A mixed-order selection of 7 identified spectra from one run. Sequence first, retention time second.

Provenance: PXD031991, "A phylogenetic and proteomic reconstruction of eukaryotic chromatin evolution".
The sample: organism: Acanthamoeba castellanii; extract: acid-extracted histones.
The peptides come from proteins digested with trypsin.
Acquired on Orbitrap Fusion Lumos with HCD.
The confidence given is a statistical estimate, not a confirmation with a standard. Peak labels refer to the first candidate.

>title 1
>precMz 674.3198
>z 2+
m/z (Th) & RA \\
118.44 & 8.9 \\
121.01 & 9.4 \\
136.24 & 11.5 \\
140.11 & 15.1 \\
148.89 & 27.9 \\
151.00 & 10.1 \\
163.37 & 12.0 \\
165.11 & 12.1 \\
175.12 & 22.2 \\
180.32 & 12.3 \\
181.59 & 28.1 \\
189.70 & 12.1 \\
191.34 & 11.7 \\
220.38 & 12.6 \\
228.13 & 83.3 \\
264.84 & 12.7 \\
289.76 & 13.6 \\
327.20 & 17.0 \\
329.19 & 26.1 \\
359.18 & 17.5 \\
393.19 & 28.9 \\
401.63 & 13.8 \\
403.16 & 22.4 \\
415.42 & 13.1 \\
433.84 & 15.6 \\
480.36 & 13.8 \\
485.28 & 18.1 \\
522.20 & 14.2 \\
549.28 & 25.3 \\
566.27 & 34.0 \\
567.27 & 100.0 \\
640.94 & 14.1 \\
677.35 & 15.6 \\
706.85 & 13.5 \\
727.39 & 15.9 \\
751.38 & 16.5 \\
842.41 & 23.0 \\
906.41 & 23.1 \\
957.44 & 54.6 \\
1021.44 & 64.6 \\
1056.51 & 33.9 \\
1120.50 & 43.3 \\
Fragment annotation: 175.12: y1, 393.19: y3, 549.28: y5, 677.35: y6, 906.41: y8, 1021.44: y9, 1120.50: y10, 228.13: b2, 327.20: b3, 329.19: y3-CH4SO, 485.28: y5-CH4SO, 842.41: y8-CH4SO, 957.44: y9-CH4SO, 1056.51: y10-CH4SO
Assignment: LNVDDNQGVAM(ox)R (prob. 99%)
RT: 30.6 min

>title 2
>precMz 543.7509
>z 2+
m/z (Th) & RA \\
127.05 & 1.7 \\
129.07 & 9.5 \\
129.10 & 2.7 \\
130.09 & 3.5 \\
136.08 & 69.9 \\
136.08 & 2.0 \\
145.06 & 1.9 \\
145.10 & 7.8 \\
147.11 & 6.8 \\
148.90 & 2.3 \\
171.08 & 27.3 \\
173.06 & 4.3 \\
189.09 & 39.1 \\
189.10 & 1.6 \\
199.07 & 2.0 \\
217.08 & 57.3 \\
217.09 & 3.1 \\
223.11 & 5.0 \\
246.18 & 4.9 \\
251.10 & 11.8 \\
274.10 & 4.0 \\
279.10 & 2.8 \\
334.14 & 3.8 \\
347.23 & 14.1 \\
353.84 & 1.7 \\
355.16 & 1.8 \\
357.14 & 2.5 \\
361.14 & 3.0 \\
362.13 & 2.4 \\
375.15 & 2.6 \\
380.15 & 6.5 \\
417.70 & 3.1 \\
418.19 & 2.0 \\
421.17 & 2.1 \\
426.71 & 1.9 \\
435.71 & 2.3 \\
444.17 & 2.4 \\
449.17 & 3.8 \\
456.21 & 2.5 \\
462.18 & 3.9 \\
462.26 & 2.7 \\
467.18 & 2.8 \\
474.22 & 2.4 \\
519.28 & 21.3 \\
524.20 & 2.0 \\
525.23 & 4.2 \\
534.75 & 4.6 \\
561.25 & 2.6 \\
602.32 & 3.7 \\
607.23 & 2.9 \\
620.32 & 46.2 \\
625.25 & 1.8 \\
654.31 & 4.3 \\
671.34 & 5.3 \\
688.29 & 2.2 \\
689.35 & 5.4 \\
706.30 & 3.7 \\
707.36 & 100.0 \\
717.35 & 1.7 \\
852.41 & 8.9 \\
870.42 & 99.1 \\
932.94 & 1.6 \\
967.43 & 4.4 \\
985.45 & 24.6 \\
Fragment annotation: 147.11: y1, 246.18: y2, 347.23: y3, 462.26: y4, 519.28: y5, 620.32: y6, 707.36: y7, 870.42: y8, 435.71: y8++, 985.45: y9, 217.08: b2, 380.15: b3, 467.18: b4, 625.25: b6, 129.10: y1-H2O, 130.09: y1-NH3, 602.32: y6-H2O, 689.35: y7-H2O, 852.41: y8-H2O, 426.71: y8-H2O++, 967.43: y9-H2O, 199.07: b2-H2O, 362.13: b3-H2O, 449.17: b4-H2O, 607.23: b6-H2O, 189.09: a2, 534.75: precursor-H2O++, 145.06: internal-GD-CO, 173.06: internal-GD, 223.11: internal-YS-CO, 251.10: internal-YS, 274.10: internal-TGD, 279.10: internal-DY, 361.14: internal-STGD, 375.15: internal-TGDT, 136.08: immonium Y
Assignment: TDYSTGDTVK (prob. 99%)
RT: 16.2 min

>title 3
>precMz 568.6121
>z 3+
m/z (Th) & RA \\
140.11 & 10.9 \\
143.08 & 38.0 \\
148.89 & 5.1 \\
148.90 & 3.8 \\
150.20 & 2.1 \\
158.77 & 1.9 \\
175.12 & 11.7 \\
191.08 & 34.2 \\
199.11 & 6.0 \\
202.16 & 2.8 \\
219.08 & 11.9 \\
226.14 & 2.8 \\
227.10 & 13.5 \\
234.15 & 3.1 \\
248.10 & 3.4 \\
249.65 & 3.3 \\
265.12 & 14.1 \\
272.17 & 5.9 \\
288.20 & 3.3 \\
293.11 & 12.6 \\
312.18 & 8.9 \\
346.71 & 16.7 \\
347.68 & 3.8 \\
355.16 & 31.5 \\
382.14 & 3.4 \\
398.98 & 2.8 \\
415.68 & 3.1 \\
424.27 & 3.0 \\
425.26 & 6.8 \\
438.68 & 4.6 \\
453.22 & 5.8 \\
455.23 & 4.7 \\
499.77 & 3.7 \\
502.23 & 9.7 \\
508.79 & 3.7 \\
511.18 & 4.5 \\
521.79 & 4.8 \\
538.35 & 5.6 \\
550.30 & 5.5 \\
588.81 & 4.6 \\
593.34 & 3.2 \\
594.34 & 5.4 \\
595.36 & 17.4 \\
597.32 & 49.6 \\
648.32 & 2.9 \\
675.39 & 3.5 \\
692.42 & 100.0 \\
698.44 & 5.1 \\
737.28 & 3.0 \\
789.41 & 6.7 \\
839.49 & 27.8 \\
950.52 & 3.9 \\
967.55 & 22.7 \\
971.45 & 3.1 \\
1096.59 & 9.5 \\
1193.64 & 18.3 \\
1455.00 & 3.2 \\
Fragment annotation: 175.12: y1, 312.18: y2, 425.26: y3, 538.35: y4, 595.36: y5, 692.42: y6, 346.71: y6++, 839.49: y7, 967.55: y8, 1096.59: y9, 1193.64: y10, 597.32: y10++, 219.08: b2, 382.14: b3, 511.18: b4, 737.28: b6, 675.39: y6-NH3, 950.52: y8-NH3, 588.81: y10-NH3++, 191.08: a2, 199.11: internal-EP-CO, 227.10: internal-EP, 265.12: internal-YE-CO, 293.11: internal-YE, 355.16: internal-PEQ, 502.23: internal-PEQF
Assignment: SMYEPEQFPGLIHR (prob. 99%)
RT: 48.3 min

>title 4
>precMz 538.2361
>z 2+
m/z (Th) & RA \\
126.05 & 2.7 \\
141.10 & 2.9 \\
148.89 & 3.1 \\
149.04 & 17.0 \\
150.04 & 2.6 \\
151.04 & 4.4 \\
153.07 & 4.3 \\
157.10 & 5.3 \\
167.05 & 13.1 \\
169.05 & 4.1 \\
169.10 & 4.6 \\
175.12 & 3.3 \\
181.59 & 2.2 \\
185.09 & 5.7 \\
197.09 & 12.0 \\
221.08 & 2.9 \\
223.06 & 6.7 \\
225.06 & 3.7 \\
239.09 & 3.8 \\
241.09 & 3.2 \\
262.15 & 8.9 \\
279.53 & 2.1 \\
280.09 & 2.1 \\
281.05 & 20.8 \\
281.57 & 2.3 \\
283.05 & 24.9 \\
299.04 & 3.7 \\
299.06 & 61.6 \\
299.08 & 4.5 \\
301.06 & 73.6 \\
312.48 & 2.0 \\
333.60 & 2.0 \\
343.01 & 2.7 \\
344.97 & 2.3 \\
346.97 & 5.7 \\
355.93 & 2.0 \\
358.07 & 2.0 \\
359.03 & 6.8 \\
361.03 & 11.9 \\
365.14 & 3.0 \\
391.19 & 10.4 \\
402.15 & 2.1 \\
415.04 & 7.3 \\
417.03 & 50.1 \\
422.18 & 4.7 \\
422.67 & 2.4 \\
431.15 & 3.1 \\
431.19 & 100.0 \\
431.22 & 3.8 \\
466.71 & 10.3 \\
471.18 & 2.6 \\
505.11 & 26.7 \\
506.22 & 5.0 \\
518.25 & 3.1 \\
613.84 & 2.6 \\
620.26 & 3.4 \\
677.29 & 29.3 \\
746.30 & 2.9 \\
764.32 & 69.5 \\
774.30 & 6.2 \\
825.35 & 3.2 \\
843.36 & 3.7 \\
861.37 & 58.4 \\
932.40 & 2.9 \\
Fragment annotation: 175.12: y1, 262.15: y2, 391.19: y3, 506.22: y4, 620.26: y5, 677.29: y6, 764.32: y7, 861.37: y8, 431.19: y8++, 932.40: y9, 466.71: y9++, 746.30: y7-H2O, 843.36: y8-H2O, 422.18: y8-H2O++, 422.67: y8-NH3++, 197.09: b2-H2O, 141.10: internal-AP-CO, 157.10: internal-PS-CO, 169.10: internal-AP, 185.09: internal-PS, 471.18: internal-PSGND
Assignment: (ac)-TAPSGNDESR (prob. 99%)
RT: 15.7 min

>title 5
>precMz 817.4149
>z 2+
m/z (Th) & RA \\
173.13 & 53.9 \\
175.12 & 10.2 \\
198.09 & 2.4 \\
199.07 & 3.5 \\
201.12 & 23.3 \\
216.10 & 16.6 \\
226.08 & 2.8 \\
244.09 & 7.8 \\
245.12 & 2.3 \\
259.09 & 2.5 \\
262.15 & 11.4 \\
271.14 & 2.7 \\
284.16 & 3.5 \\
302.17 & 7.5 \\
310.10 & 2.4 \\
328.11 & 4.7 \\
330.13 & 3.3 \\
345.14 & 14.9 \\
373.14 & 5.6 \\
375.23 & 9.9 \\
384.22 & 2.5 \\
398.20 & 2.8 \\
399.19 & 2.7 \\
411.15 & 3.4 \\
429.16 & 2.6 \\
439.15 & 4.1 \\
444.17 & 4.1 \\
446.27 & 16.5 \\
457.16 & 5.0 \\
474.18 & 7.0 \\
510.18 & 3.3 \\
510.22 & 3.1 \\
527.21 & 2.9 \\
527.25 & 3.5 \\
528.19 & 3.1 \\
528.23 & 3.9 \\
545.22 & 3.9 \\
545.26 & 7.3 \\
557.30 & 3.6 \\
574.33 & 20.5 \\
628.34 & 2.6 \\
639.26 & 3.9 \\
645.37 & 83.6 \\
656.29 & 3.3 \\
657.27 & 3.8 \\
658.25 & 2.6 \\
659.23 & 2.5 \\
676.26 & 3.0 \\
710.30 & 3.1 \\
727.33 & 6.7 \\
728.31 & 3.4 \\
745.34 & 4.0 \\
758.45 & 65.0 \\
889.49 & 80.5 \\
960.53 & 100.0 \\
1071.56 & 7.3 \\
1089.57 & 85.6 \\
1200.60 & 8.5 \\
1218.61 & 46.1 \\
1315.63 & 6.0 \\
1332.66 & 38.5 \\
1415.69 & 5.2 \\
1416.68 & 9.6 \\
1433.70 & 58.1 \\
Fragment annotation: 175.12: y1, 262.15: y2, 375.23: y3, 446.27: y4, 574.33: y5, 645.37: y6, 758.45: y7, 889.49: y8, 960.53: y9, 1089.57: y10, 1218.61: y11, 1332.66: y12, 1433.70: y13, 201.12: b2, 302.17: b3, 545.26: b5, 745.34: b7, 245.12: y2-NH3, 557.30: y5-NH3, 628.34: y6-NH3, 1071.56: y10-H2O, 1200.60: y11-H2O, 1315.63: y12-NH3, 1415.69: y13-H2O, 1416.68: y13-NH3, 284.16: b3-H2O, 398.20: b4-H2O, 399.19: b4-NH3, 527.25: b5-H2O, 528.23: b5-NH3, 656.29: b6-H2O, 657.27: b6-NH3, 727.33: b7-H2O, 728.31: b7-NH3, 173.13: a2, 198.09: internal-TN-H2O, 216.10: internal-TN, 226.08: internal-NE-H2O, 244.09: internal-NE, 259.09: internal-EE, 271.14: internal-AQA, 330.13: internal-EEA, 345.14: internal-TNE, 373.14: internal-NEE, 384.22: internal-IAQA, 444.17: internal-NEEA, 474.18: internal-TNEE
Assignment: TVTNEEAMIAQALSR (prob. 99%)
RT: 58.1 min

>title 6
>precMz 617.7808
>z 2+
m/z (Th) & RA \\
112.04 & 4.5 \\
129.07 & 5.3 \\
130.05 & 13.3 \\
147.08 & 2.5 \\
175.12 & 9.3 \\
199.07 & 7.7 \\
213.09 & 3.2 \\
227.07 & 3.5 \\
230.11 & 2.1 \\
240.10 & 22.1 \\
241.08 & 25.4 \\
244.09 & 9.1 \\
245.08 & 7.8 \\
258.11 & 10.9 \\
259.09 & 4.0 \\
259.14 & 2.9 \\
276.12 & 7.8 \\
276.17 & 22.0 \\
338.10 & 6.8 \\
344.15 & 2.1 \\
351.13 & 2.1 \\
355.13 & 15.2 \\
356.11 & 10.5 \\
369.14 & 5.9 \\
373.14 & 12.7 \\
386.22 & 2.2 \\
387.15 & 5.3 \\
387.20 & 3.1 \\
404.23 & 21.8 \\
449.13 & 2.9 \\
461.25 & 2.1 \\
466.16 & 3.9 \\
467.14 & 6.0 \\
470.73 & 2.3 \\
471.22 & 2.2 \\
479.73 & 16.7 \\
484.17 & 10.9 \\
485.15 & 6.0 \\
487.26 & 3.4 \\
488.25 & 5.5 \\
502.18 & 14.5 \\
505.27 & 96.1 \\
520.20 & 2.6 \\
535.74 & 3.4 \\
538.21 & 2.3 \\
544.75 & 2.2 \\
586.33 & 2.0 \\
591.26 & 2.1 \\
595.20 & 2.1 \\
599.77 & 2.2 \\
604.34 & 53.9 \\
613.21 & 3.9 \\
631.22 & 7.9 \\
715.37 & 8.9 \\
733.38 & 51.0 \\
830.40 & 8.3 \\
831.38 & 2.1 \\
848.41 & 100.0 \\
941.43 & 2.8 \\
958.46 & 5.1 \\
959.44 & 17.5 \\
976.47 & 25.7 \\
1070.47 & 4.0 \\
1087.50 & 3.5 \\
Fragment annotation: 175.12: y1, 276.17: y2, 404.23: y3, 505.27: y4, 604.34: y5, 733.38: y6, 848.41: y7, 976.47: y8, 130.05: b1, 259.09: b2, 387.15: b3, 502.18: b4, 631.22: b5, 259.14: y2-NH3, 386.22: y3-H2O, 387.20: y3-NH3, 487.26: y4-H2O, 488.25: y4-NH3, 586.33: y5-H2O, 715.37: y6-H2O, 830.40: y7-H2O, 831.38: y7-NH3, 958.46: y8-H2O, 959.44: y8-NH3, 479.73: y8-H2O++, 1087.50: y9-H2O, 544.75: y9-NH3++, 241.08: b2-H2O, 369.14: b3-H2O, 484.17: b4-H2O, 485.15: b4-NH3, 613.21: b5-H2O, 227.07: internal-DE-H2O, 230.11: internal-TQ, 240.10: internal-EQ-H2O, 244.09: internal-QD, 245.08: internal-DE, 258.11: internal-EQ, 344.15: internal-DEV, 355.13: internal-EQD-H2O, 373.14: internal-EQD
Assignment: (ac)-SEQDEVTQTR (prob. 99%)
RT: 23.9 min

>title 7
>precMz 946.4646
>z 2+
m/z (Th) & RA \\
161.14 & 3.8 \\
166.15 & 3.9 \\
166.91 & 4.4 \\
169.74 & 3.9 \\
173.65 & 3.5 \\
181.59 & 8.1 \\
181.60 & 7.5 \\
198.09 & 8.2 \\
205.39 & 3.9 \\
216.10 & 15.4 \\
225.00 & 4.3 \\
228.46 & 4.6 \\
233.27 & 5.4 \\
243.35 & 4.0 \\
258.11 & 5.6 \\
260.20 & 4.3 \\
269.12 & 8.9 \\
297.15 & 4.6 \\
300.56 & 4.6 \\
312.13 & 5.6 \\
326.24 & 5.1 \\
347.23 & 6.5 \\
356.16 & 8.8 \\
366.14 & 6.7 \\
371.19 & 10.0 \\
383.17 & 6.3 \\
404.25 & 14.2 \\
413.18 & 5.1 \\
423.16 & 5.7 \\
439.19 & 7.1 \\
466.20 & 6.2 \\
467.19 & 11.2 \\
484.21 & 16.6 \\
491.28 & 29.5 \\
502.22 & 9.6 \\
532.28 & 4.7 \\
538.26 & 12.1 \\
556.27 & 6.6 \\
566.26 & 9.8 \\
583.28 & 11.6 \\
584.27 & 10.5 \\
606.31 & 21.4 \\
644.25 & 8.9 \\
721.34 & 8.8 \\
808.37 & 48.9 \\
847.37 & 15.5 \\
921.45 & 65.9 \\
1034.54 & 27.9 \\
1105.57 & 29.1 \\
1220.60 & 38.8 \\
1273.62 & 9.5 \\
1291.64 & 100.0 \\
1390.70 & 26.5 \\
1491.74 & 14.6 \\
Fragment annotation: 260.20: y2, 347.23: y3, 404.25: y4, 491.28: y5, 606.31: y6, 721.34: y7, 808.37: y8, 921.45: y9, 1034.54: y10, 1105.57: y11, 1220.60: y12, 1291.64: y13, 1390.70: y14, 1491.74: y15, 502.22: b6, 1273.62: y13-H2O, 269.12: b4-H2O, 383.17: b5-H2O, 484.21: b6-H2O, 583.28: b7-H2O, 584.27: b7-NH3, 198.09: internal-TN-H2O, 216.10: internal-TN, 258.11: internal-ADA, 371.19: internal-ADAI
Assignment: AGGTNTVADAIISDDSGSIK (prob. 99%)
RT: 48.9 min